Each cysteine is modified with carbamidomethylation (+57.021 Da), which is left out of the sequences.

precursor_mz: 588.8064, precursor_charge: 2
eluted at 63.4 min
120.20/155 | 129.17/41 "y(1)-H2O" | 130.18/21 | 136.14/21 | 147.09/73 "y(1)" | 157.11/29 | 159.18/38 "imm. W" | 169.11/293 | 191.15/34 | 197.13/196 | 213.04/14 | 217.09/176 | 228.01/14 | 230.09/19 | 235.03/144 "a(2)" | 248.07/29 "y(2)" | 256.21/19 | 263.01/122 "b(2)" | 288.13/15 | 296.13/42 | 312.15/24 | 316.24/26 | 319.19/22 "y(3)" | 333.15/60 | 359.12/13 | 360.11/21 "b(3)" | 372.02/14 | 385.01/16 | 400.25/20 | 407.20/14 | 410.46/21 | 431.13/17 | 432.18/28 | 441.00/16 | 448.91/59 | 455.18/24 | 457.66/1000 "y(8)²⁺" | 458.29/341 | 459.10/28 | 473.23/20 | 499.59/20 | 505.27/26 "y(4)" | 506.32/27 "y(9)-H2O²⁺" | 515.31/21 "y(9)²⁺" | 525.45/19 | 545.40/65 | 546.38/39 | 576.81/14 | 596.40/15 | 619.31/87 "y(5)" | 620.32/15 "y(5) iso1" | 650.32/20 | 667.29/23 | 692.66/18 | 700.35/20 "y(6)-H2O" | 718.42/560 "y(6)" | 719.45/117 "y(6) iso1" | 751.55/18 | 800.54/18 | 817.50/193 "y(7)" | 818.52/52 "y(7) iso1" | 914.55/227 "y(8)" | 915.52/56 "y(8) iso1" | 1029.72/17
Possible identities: {"FDPVVNWATK": "99%"}
Modified residues: none
Molecular formula: C56H81N13O15
Share of listed intensity explained: 58%
Bonds covered: 9 of 9
Order taken from the database: none

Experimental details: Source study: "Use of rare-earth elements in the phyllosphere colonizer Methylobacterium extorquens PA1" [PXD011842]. Sample origin: Methylorubrum extorquens PA1. Sample details: strain: PA1; material: bacterial cells; setting: in planta (Arabidopsis thaliana phyllosphere). Enzymatic digestion was performed using trypsin. Fragmentation: HCD; instrument: Orbitrap Fusion. Expect fragment mass errors of up to 0.5 m/z.